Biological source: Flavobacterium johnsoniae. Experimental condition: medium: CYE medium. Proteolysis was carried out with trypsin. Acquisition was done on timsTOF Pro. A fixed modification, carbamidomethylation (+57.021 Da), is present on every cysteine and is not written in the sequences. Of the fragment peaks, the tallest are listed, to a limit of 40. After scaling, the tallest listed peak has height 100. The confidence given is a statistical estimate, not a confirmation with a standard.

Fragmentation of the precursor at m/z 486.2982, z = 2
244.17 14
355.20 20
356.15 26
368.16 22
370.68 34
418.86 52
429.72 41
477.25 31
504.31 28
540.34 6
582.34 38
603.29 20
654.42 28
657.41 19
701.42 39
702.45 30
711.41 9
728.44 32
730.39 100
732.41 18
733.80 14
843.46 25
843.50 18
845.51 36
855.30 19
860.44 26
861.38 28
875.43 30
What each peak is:
y2: 244.17
b7-NH3: 711.41
b7: 728.44
y7: 730.39
y8: 843.50
Best candidate: KLSTQGIPK
How sure: probable, 90%
Mods: none
Calculated monoisotopic mass: 970.5811 Da
Mass error: +0.7 ppm
Share of listed intensity explained: 22%
Backbone bonds with an ion: 3 of 8
From protein: Lipoprotein (Fjoh_4478, A5FBE8)
Position in protein: 84-92
Species: Flavobacterium johnsoniae
Order taken from the database: S3-I7, P8-K9